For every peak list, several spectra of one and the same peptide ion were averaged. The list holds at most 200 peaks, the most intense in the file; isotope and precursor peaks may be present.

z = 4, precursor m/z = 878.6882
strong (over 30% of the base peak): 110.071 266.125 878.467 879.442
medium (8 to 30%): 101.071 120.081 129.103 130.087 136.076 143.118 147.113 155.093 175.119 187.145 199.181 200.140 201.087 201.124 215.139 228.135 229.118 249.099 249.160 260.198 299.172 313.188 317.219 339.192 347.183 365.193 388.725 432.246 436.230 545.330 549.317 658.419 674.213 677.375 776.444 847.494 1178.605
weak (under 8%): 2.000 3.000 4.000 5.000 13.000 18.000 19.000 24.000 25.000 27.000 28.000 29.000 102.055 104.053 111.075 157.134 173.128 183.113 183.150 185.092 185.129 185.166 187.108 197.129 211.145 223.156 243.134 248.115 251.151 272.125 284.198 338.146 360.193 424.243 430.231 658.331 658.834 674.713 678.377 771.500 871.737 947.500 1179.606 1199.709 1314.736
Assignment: HQVALQVAMAEHLIEC[Carbamidomethyl]DDHDTAQQIIIDGLK
Posterior probability: 0.99
Taxon: Escherichia coli
Order not shown by the fragments: H1-Q2, M9-E11, L13-H19, T21-Q23
Assigned peaks: 101.07 Q immonium, 102.06 E immonium, 104.05 M immonium, 110.07 H immonium, 111.08 H immonium isotope, 129.10 y_1-H2O, 130.09 y_1-NH3, 147.11 y_1, 157.13 AL-CO internal, 185.13 AL internal, 200.14 QV-CO internal, 201.09 AE internal, 201.12 ID-CO internal, 215.14 IE-CO internal, 223.16 HL-CO internal, 228.14 QV internal, 229.12 ID internal, 243.13 IE internal, 248.12 b_2-H2O, 249.10 b_2-NH3, 251.15 HL internal, 260.20 y_2, 266.13 b_2, 284.20 VAL internal, 299.17 QVA internal, 313.19 ALQ internal, 317.22 y_3, 338.15 AEH internal, 339.19 b_6++, 347.18 b_3-H2O, 365.19 b_3, 388.73 b_7++, 424.24 b_8++, 432.25 y_4, 436.23 b_4, 545.33 y_5, 549.32 b_5, 658.33 b_12++, 658.42 y_6, 658.83 b_12++ isotope, 677.38 b_6, 678.38 b_6 isotope, 771.50 y_7, 776.44 b_7, 871.74 b_23+++, 1178.61 b_11, 1179.61 b_11 isotope, 1199.71 y_11, 1314.74 y_12

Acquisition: Sample origin: Escherichia coli. Fragmentation by HCD.